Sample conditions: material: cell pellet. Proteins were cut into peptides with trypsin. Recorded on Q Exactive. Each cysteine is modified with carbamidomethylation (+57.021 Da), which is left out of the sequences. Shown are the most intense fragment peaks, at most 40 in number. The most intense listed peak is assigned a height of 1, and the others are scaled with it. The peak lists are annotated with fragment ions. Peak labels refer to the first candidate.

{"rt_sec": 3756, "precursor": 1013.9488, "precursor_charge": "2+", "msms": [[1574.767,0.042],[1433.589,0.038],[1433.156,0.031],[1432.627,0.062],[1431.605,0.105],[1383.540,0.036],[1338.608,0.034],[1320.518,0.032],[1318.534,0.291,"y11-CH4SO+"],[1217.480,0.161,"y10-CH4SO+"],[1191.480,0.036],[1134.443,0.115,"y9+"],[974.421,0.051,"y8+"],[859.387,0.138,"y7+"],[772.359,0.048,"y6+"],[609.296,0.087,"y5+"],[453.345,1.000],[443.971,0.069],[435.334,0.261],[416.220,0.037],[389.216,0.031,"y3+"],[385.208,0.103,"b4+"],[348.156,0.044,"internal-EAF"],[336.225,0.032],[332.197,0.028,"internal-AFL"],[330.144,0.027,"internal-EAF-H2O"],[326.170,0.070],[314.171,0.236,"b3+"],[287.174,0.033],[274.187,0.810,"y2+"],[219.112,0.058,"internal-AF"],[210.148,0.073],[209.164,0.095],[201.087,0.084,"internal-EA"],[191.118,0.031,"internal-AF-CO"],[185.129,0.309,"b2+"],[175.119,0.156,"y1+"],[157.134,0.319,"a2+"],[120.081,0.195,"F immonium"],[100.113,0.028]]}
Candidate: ALEAFLTM[+15.9949]CDSYGYDVR
Assignment confidence: 0.99
Formula: C88H131N21O30S2